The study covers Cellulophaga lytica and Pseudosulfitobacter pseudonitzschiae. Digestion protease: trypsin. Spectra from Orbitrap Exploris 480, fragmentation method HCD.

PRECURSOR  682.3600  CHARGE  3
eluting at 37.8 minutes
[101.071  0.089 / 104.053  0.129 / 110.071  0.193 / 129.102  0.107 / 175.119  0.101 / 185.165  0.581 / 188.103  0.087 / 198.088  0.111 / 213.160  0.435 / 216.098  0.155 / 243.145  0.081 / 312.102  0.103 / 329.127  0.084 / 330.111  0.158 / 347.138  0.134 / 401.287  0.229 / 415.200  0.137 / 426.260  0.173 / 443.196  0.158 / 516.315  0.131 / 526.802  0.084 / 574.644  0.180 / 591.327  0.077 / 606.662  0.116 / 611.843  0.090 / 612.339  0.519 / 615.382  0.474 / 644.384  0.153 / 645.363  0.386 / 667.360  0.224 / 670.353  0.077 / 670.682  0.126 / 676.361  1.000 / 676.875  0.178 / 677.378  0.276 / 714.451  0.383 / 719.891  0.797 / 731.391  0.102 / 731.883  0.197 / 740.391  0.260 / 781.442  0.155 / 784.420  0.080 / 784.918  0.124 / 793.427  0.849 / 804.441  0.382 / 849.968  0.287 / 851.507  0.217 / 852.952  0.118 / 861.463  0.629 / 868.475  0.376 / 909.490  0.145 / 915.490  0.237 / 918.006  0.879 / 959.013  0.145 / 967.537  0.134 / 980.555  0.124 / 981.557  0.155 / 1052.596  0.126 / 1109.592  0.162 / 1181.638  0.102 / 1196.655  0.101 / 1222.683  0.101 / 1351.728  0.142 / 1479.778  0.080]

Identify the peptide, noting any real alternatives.
QSMLFSGLEAISHNINRK
Reliability: 99%
Could also be: none in contention

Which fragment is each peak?
101.071 is a1, 104.053 is imm(M), 110.071 is imm(H), 129.102 is y1-H2O, 188.103 is a2, 198.088 is b2-H2O, 216.098 is b2, 329.127 is b3-H2O, 330.111 is b3-NH3, 347.138 is b3, 443.196 is b4-NH3, 526.802 is y9++, 591.327 is y10++, 644.384 is y5, 676.361 is p-H2O+++, 719.891 is y13++, 781.442 is y6, 784.420 is y14-H2O++, 784.918 is y14-NH3++, 793.427 is y14++, 849.968 is y15++, 868.475 is y7, 915.490 is y16++, 959.013 is y17++, 981.557 is y8, 1052.596 is y9, 1181.638 is y10
Another precursor seems to contribute: IVINKQELEEHVVDLLR (3+), giving 175.119 is y1, 213.160 is b2, 401.287 is y3, 516.315 is y4, 615.382 is y5, 714.451 is y6, 851.507 is y7, 980.555 is y8, 1109.592 is y9, 1196.655 is b10, 1222.683 is y10, 1351.728 is y11, 1479.778 is y12